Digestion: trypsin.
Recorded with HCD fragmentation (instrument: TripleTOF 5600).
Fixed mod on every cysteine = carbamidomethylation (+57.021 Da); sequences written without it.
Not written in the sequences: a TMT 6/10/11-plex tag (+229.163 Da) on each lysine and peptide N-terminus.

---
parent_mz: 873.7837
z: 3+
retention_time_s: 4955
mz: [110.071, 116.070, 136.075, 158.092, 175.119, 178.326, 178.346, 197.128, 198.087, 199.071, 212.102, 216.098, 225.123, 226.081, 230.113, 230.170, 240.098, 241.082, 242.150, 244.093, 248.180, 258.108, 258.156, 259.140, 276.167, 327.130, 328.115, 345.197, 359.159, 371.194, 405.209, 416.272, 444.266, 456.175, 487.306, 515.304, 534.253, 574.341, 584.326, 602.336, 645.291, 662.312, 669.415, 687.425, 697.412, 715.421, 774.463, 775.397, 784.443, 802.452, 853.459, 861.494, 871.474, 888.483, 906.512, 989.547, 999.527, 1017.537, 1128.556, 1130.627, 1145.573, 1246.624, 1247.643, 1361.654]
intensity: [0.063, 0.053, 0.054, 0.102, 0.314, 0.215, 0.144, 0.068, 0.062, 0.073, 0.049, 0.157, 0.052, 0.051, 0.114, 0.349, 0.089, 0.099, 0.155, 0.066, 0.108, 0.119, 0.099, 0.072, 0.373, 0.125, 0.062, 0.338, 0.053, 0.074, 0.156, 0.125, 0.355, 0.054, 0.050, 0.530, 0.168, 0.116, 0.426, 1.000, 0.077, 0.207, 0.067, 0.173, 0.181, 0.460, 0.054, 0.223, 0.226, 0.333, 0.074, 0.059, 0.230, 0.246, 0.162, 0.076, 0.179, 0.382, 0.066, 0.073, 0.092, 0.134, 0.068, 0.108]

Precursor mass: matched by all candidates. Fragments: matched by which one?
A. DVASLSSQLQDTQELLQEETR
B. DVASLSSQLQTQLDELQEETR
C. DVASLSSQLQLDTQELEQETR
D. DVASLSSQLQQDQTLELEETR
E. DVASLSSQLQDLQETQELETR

Answer: A
The number of matched b and y ions is 18 for A, 15 for B, 14 for C, 13 for D and 14 for E.

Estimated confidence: very strong, 99%
Peak identities: 158.092 [y1-NH3+], 175.119 [y1+], 198.087 [int(SQ-H2O)], 212.102 [int(TQ-H2O)], 216.098 [int(SQ)], 230.113 [int(TQ)], 230.170 [whole tag], 240.098 [int(QE-H2O)], 242.150 [int(QL)], 244.093 [int(QD)], 258.108 [int(QE)], 258.156 [y2-H2O+], 259.140 [y2-NH3+], 276.167 [y2+], 345.197 [b1+], 359.159 [int(TQE)], 371.194 [int(QEL)], 405.209 [y3+], 416.272 [a2+], 444.266 [b2+], 487.306 [a3+], 515.304 [b3+], 534.253 [y4+], 574.341 [a4+], 584.326 [b4-H2O+], 602.336 [b4+], 645.291 [y5-NH3+], 662.312 [y5+], 687.425 [a5+], 697.412 [b5-H2O+], 715.421 [b5+], 775.397 [y6+], 784.443 [b6-H2O+], 802.452 [b6+], 871.474 [b7-H2O+], 888.483 [y7+], 989.547 [a8+], 999.527 [b8-H2O+], 1017.537 [b8+], 1128.556 [y9-NH3+], 1130.627 [b9+], 1145.573 [y9+], 1246.624 [y10+], 1361.654 [y11+]